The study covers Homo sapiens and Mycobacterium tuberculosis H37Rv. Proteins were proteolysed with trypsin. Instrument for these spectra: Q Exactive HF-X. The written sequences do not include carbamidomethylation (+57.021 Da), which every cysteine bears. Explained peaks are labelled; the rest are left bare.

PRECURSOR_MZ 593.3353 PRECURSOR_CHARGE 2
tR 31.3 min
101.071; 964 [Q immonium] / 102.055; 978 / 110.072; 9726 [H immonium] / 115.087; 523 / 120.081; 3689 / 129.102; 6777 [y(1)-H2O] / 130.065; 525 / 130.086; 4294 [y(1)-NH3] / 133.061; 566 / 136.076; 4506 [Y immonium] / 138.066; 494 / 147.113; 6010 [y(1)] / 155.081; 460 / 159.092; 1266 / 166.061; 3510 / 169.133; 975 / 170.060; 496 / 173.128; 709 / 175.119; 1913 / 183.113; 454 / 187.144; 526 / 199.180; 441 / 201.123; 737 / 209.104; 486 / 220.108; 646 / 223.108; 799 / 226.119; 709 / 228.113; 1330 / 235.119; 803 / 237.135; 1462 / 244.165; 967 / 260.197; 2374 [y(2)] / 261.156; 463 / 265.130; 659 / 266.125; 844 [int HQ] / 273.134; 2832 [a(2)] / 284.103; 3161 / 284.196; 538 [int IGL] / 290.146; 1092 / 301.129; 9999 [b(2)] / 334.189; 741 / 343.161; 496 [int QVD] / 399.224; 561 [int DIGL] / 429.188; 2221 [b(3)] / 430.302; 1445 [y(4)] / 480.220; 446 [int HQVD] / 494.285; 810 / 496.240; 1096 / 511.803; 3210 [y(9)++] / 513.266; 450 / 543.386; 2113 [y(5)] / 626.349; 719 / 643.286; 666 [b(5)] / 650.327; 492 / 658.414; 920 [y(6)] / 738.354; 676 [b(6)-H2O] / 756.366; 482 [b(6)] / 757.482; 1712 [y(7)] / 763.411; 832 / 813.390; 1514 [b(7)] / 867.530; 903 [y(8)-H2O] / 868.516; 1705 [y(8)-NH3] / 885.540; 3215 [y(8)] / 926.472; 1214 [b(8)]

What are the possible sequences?
YHQVDIGLIK
Conf.: firm
Not ruled out: none found